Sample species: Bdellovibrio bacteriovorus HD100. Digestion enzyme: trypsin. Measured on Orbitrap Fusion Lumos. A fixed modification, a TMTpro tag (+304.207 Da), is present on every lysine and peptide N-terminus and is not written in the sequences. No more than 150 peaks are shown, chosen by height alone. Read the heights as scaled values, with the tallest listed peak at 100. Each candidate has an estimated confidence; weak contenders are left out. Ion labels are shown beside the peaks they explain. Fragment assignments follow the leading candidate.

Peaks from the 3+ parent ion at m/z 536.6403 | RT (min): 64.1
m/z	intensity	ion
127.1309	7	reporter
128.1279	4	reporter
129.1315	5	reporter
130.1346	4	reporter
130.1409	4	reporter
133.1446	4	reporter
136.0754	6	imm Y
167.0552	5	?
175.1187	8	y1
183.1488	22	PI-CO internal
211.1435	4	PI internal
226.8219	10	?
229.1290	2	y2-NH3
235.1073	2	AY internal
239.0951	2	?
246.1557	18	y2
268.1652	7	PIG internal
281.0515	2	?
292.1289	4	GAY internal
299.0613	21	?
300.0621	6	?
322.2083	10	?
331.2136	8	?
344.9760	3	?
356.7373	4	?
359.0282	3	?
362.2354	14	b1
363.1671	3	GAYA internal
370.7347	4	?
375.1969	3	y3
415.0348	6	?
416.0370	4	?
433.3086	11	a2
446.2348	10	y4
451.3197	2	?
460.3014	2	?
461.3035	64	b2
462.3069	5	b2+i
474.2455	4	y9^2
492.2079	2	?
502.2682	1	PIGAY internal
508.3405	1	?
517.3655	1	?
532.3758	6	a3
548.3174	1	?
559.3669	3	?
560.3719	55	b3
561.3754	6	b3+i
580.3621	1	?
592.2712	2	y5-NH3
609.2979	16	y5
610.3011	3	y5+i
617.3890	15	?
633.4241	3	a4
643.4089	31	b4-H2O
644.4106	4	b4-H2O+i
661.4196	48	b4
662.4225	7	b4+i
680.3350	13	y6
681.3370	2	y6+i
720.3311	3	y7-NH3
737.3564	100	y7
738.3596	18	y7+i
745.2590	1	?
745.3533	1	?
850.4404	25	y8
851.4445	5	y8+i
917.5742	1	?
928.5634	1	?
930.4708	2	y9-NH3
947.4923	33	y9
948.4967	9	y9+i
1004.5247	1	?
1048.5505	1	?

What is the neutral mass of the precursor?
1606.899 Da = 3 × (m/z − 1.00728).

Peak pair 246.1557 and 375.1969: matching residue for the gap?
The spacing of 129.0412 matches glutamate (E), whose residue mass is 129.0426.

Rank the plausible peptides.
1. GVVTPIGAYAEAR [0.99]